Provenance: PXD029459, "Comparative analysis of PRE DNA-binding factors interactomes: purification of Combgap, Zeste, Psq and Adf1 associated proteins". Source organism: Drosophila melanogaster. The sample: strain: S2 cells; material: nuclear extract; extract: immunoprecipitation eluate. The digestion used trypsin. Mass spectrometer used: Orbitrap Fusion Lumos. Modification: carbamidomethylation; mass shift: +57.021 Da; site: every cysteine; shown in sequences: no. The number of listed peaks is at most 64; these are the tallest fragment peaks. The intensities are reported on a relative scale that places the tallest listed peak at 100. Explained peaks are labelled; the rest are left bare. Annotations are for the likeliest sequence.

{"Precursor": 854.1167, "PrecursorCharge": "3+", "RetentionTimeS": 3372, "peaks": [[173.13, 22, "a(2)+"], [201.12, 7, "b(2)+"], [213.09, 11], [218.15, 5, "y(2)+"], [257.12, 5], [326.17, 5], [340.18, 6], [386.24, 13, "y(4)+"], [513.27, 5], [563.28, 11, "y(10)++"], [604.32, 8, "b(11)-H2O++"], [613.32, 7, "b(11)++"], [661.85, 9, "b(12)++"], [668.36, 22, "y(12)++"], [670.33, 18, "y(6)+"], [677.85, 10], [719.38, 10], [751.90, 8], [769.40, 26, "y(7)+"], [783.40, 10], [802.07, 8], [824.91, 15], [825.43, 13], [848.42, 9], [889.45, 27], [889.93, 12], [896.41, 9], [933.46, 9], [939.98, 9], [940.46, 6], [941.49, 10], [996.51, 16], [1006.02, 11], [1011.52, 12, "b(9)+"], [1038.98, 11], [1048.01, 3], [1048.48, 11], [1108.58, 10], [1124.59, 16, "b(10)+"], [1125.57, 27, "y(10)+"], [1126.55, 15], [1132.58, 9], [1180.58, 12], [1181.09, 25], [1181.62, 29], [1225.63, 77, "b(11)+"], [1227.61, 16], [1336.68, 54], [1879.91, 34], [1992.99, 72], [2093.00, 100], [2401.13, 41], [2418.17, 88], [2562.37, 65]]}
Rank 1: SLGGWQRPEITPLENLVM(ox)HPAAK
Certainty: 90%
Modifications: oxidation on M18; Elemental formula: C114H182N32O33S; Monoisotopic mass: 2559.3268 Da; Error: +0.6 ppm; Backbone bonds with an ion: 10 of 22; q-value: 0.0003; Protein: Branched-chain-amino-acid aminotransferase (Bcat, Q9VYD5); Stretches of unproven order: S1-L2, G3-E9, E14-L16, M18-H19, P20-A21, A22-K23